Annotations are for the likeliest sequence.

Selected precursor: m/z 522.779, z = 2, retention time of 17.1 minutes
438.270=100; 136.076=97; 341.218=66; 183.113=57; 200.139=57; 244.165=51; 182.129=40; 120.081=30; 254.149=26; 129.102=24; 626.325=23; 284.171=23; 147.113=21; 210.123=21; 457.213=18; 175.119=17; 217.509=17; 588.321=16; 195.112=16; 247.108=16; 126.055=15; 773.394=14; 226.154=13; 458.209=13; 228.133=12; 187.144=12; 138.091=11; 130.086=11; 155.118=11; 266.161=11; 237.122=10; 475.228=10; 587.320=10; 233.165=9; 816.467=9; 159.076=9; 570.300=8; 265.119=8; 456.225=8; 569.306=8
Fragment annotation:
244.165  a(3)
120.081  imm. F
254.149  b(3)-H2O
129.102  y(1)-H2O
626.325  y(6)
284.171  y(2)
147.113  y(1)
773.394  y(7)
130.086  y(1)-NH3
266.161  y(2)-H2O
159.076  b(2)
569.306  y(5)
Shortlist: {"GTLFGGEVHK": 0.99}
PTMs: none
Elemental formula: C47H73N13O14
Calculated mass: 1043.5400 Da
Cleavages seen: 6 of 9
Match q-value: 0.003
Protein's organism: Mus musculus
Measured neutral mass: 1043.543 Da
Termini: one end was not made by the enzyme
Order not shown by the fragments: G1-T2, G6-V8

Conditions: Taxonomy: Mus musculus. Experimental condition: strain: E14 embryonic stem cells; material: cells; treatment: bait: 3HA-Ssrp1; extract: anti-HA immunoprecipitation. Digested with trypsin. Run on Q Exactive, fragmented with HCD.